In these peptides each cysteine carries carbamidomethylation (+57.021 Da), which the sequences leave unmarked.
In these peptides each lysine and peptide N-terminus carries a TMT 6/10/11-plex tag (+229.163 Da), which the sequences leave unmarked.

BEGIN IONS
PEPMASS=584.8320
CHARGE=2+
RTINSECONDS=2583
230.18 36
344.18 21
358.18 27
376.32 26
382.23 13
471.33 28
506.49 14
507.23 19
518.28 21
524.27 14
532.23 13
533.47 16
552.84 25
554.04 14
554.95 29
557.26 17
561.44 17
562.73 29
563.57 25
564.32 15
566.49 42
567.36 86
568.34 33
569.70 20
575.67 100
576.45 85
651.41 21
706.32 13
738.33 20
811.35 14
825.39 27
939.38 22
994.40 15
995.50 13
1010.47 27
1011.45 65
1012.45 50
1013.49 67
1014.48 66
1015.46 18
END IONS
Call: NSSSTSK
Match confidence: 99%
Lower-ranked matches: none
Modifications: only the fixed ones
Chemical formula: C42[13C]8H87N11[15N]2O18
Calculated mass: 1167.6501 Da
Order not fixed by the main ion series: none
Identified fragments:
  376.32 y1
  564.32 y3
  651.41 y4
  738.33 y5
  825.39 y6
  344.18 b1
  518.28 b3
  706.32 b5
  358.18 y1-H2O
  575.67 precursor-H2O^2

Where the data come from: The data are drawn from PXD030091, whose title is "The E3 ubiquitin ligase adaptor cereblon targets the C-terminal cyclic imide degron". The study covers Homo sapiens and Bos taurus. Experimental condition: strain: HEK293T; material: cells. Digested with trypsin. MS2 spectra: CID, acquired on Orbitrap Fusion Lumos. Fragment masses are of low resolution, good to about 0.5 m/z.